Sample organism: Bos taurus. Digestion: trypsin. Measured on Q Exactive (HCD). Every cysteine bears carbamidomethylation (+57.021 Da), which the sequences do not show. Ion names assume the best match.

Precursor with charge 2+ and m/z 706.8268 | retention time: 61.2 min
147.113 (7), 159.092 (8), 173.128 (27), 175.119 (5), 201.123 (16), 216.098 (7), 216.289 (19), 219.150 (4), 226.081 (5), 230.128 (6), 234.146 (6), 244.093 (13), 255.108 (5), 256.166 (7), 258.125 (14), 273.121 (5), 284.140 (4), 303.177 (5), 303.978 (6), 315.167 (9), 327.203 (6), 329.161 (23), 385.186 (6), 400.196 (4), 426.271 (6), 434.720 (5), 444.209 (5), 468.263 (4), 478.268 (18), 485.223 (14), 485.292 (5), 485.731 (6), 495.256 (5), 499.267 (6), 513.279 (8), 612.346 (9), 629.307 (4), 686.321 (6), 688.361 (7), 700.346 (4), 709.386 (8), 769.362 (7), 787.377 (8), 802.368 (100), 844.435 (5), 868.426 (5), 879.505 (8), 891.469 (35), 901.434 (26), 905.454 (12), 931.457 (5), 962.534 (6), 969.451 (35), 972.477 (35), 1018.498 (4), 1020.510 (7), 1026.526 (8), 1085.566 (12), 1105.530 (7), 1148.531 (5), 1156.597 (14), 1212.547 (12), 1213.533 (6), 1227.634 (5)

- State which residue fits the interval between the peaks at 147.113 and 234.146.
  The gap is 87.033, which matches serine (S), residue mass 87.032.

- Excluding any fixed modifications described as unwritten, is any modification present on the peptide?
  Yes - oxidation on M8.

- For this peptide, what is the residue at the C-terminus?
  K, lysine.

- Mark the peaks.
  - 969.451: y8
- 173.128: a2
- 201.123: b2
- 905.454: y8-CH4SO
- 1212.547: y10
- 315.167: b3
- 159.092: imm(W)
- 147.113: y1
- 385.186: internal PWT
- 686.321: y6
- 234.146: y2
- 444.209: b4
- 1148.531: y10-CH4SO

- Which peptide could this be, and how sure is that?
  TVNEPWTM[Oxidation]GFSK (prob. 0.99)
Probable second peptide in the scan: HTFSGVASVESSSGEAFHVGK (3+, m/z 707.34): b6 629.307, b7 700.346, b8 787.377, y8 844.435, y10 1018.498, y11 1105.530